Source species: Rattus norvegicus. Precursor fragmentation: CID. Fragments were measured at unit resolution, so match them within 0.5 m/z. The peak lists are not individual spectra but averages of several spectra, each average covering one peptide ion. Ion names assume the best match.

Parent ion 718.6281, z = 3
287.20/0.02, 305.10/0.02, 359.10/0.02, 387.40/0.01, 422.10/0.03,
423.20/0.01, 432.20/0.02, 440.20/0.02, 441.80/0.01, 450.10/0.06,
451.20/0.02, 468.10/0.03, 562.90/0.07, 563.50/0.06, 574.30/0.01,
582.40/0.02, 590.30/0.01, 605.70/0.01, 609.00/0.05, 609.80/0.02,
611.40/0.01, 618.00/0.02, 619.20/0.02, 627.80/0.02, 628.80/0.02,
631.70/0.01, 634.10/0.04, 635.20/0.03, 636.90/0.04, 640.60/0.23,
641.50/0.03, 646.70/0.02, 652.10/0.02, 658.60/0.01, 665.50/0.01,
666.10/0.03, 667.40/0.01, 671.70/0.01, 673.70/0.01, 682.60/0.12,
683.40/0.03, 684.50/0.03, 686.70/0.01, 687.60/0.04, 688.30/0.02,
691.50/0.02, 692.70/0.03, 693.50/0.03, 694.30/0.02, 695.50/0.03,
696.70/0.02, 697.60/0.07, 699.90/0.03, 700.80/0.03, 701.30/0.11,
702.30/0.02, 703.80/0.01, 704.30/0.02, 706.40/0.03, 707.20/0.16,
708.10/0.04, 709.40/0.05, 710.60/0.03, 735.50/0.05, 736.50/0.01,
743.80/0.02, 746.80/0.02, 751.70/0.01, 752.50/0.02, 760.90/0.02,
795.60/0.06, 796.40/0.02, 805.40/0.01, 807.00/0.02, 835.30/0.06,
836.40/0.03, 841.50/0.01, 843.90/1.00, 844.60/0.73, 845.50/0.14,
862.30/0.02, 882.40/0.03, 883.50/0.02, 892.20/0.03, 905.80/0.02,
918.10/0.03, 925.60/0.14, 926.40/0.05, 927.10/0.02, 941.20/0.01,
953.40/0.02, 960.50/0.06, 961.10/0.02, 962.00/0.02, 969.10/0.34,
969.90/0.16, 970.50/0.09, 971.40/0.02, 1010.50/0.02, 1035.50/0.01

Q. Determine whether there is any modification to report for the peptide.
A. Affirmative: carbamidomethylation on C2, carbamidomethylation on C7 and carbamidomethylation on C14.

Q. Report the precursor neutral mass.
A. With 1.00728 as the proton mass, (m/z − 1.00728) × 3 = 2152.862 Da.

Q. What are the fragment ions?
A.
843.90,y14++
969.10,y16++
925.60,y15++
701.30,b12-H2O++
450.10,b4-H2O+
636.90,b11++
882.40,y7+
468.10,b4+
746.80,y12++
760.90,b13++
883.50,y7+ isotope
451.20,b4-H2O+ isotope

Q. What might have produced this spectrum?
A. GC(cam)SYPPC(cam)HANQFTC(cam)QNGR
Certainty: 99%
Could also be: none close

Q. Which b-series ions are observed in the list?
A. b4, b11 and b13.

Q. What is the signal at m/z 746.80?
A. The peak at m/z 746.80 is y12++: the last 12 residues (CHANQFTCQNGR), charge 2+.